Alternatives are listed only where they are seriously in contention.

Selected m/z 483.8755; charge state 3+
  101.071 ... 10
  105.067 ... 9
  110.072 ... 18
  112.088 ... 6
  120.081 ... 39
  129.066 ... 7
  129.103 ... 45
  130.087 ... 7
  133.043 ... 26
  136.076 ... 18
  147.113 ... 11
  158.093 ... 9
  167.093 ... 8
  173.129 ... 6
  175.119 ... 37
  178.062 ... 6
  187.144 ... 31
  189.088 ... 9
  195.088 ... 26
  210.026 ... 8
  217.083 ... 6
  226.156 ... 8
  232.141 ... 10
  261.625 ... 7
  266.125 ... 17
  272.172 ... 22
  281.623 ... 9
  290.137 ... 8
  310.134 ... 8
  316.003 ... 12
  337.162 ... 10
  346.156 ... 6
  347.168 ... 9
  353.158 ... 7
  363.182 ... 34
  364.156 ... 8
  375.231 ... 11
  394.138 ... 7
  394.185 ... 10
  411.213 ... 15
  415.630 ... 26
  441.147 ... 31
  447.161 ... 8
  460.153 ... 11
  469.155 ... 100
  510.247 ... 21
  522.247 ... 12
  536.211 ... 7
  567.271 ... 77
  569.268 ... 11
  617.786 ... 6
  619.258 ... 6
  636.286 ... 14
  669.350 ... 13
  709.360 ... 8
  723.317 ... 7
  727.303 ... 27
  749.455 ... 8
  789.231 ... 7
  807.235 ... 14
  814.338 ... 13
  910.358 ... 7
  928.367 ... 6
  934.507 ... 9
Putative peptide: GHAAGQGGSC[Carbamidomethyl]GFGMR
Confidence: 99%
Mods: carbamidomethylation on C10; Calculated mass: 1448.6038 Da; Error: +0.6 ppm; Cleavages seen: 12 of 14; Measured neutral mass: 1448.605 Da; Stretches of unproven order: G1-H2, G13-M14
Fragment matches: 101.07: imm(Q) | 110.07: imm(H) | 112.09: imm(R-NH3) | 120.08: imm(F) | 129.07: AG internal | 133.04: imm(C(cam)) | 158.09: y1-NH3 | 167.09: a2 | 175.12: y1 | 195.09: b2 | 261.63: b6(2+) | 266.13: b3 | 281.62: b7-NH3(2+) | 290.14: b7(2+) | 310.13: b8-NH3(2+) | 337.16: b4 | 346.16: y3-NH3 | 353.16: b9-H2O(2+) | 363.18: y3 | 364.16: y6(2+) | 394.19: b5 | 510.25: y4 | 522.25: b6 | 567.27: y5 | 619.26: b8-NH3 | 636.29: b8 | 723.32: b9 | 727.30: y6 | 814.34: y7

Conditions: Taxon: Nicotiana tabacum. Experimental condition: material: leaves; treatment: formaldehyde crosslinking; extract: anti-myc immunoprecipitation. Measured on Q Exactive.